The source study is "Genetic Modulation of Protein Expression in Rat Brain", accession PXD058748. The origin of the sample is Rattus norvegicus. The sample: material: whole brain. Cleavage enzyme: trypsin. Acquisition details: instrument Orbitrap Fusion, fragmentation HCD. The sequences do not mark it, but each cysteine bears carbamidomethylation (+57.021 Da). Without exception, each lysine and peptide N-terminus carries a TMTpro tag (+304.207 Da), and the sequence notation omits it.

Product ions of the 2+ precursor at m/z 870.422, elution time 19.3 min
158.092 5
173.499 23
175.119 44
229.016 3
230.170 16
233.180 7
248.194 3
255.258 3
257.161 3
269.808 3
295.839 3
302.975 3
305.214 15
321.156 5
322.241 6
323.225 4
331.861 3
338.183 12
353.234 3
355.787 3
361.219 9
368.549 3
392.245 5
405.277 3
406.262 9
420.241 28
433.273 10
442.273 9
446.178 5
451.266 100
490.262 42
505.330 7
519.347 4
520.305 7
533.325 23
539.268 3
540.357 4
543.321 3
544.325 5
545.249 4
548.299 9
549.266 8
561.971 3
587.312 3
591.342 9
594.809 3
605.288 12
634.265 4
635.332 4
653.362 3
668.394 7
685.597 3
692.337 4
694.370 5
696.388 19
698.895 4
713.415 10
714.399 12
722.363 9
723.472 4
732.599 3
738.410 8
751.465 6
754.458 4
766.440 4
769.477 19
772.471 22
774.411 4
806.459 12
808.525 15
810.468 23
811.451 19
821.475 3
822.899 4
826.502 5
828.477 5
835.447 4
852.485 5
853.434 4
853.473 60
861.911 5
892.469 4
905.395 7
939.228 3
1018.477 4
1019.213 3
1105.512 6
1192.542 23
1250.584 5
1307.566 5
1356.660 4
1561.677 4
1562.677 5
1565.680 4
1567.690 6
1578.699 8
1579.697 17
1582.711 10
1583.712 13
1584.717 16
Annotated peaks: 175.119 y1 +R | 361.219 y3 +SV | 490.262 y4 +E | 605.288 y5 +D | 905.395 y8 +GNE | 1018.477 y9 +I | 1105.512 y10 +S | 1192.542 y11 +S | 1307.566 y12 +D | 433.273 b1 +Q | 548.299 b2 +D | 635.332 b3 +S | 722.363 b4 +S | 835.447 b5 +I | 892.469 b6 +G | 1250.584 b9 +NED | 158.092 y1-NH3 | 257.161 y2-NH3 | 405.277 a1 | 520.305 a2 | 694.370 a4 | 861.911 precursor-NH3++ | 305.214 intact tag
Candidate: QDSSIGNEDESVR
Match probability: 0.99
Not ruled out: none in contention
Modifications: only the fixed ones | Explained intensity: 25% | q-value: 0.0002 | Taxon: Rattus norvegicus | Observed mass: 1738.829 Da